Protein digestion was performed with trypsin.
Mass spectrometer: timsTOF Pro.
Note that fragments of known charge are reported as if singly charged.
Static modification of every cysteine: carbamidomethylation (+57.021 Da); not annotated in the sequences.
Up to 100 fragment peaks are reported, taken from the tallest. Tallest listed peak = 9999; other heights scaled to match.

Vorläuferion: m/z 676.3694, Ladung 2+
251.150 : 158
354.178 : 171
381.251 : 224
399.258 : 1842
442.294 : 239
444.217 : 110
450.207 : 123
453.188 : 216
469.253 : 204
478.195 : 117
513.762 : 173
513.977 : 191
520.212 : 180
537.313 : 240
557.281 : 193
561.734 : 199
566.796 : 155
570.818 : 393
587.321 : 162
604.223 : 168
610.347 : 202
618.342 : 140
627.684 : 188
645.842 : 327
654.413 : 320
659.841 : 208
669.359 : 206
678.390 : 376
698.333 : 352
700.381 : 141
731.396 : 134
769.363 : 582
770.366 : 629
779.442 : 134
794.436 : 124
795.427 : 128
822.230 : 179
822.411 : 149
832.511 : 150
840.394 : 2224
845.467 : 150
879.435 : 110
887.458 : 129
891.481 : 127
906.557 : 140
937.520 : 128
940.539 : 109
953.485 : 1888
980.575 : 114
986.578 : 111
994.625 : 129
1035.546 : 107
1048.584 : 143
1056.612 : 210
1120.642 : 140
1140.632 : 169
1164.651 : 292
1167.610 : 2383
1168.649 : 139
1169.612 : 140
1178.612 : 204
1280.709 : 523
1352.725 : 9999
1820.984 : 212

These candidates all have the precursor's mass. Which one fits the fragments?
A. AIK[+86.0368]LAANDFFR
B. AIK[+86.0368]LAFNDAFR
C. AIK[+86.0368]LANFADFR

AIK[+86.0368]LAANDFFR, listed as A. For the b and y ions, the match counts are 9 for A, 6 for B and 6 for C.

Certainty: 90%
Assigned peaks:
381.251 → b3-H2O
399.258 → b3
469.253 → y3
654.413 → b6
698.333 → y5
769.363 → y6
840.394 → y7
953.485 → y8
1167.610 → y9
1280.709 → y10